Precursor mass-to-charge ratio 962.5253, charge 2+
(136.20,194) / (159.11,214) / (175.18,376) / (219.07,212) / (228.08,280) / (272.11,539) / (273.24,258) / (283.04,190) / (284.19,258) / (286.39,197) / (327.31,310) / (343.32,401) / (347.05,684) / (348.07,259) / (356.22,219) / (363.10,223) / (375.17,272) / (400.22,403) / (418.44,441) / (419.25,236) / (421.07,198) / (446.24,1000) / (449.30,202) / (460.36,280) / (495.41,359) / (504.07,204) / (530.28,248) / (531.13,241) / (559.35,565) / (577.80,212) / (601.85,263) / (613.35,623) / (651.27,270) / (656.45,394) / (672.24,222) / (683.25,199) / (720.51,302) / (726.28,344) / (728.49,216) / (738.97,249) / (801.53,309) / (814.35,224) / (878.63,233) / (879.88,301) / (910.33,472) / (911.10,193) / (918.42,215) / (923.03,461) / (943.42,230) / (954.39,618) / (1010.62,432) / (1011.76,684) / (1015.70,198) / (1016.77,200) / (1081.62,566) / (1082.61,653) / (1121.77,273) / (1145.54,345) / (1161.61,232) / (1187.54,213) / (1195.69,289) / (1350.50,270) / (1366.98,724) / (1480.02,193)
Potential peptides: {"M[Oxidation]AQVLGNLAGNLIGGVGAPR": "99%"}
Mods: oxidation on M1 | Precursor error: +0.0 ppm | Intensity explained: 30% | Backbone bonds with an ion: 12 of 19 | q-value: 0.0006
Explained peaks: y1 at 175.18; b2 at 219.07; y2 at 272.11; y3 at 343.32; b3 at 347.05; y4 at 400.22; b4 at 446.24; b5 at 559.35; y7 at 613.35; y15²⁺ at 683.25; y8 at 726.28; y11 at 1010.62; y12 at 1081.62

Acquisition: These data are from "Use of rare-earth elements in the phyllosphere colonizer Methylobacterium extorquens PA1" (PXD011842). The biological source of the sample is Methylorubrum extorquens PA1. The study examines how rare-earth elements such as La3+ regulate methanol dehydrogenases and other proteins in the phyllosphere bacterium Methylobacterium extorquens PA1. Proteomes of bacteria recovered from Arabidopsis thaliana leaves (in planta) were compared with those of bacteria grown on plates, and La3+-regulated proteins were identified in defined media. Conditions of this sample: strain: PA1; material: bacterial cells. Protease: trypsin. MS/MS on Orbitrap Fusion, fragmentation by HCD. Fragment m/z values are accurate only to about 0.5.